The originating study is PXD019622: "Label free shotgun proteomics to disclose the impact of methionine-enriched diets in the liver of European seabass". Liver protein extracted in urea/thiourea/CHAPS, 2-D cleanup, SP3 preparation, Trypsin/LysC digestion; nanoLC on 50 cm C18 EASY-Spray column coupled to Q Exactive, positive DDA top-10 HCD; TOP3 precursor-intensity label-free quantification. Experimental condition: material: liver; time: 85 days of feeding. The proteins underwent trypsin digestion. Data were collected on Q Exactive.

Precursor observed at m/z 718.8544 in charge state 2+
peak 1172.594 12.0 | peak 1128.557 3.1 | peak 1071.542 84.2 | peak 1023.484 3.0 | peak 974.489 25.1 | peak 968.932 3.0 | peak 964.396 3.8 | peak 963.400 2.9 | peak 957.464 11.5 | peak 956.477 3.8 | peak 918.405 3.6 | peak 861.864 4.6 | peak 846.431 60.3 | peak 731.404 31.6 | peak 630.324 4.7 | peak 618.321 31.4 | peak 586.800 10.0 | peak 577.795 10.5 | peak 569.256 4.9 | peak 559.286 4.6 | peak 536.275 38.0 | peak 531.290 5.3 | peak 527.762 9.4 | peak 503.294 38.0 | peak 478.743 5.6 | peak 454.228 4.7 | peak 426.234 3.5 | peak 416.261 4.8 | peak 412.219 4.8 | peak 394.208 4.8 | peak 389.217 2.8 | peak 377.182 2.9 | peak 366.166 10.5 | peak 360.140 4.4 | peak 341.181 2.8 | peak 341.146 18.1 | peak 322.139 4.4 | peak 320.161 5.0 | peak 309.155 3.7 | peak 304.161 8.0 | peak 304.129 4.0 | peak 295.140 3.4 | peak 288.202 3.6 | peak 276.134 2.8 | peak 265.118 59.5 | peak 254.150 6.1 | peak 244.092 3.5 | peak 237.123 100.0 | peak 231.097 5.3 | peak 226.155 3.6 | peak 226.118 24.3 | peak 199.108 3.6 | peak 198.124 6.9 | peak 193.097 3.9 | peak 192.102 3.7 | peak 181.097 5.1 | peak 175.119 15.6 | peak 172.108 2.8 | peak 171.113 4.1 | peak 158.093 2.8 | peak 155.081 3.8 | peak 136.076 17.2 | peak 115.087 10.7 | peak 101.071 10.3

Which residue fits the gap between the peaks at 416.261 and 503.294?
The spacing comes out at 87.033. That corresponds to serine (S), residue mass 87.032.

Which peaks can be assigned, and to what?
175.119 is y1 +R, 288.202 is y2 +L, 416.261 is y3 +Q, 503.294 is y4 +S, 618.321 is y5 +D, 731.404 is y6 +I, 846.431 is y7 +D, 974.489 is y8 +Q, 1071.542 is y9 +P, 536.275 is y9++, 1172.594 is y10 +T, 586.800 is y10++, 265.118 is b2 +TY, 366.166 is b3 +T, 158.093 is y1-NH3, 956.477 is y8-H2O, 957.464 is y8-NH3, 478.743 is y8-H2O++, 527.762 is y9-NH3++, 577.795 is y10-H2O++, 237.123 is a2, 171.113 is int(TP-CO), 181.097 is int(TP-H2O), 198.124 is int(PQ-CO), 199.108 is int(TP), 226.118 is int(PQ), 244.092 is int(QD), 341.146 is int(PQD), 454.228 is int(PQDI), 569.256 is int(PQDID), 101.071 is immonium Q, 136.076 is immonium Y

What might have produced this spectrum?
TYTPQDIDSQLR 99%

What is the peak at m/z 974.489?
At m/z 974.489: y8, corresponding to the last 8 residues (QDIDSQLR), charge 1+.

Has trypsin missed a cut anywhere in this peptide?
Missed sites: 0.

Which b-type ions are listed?
b2 and b3.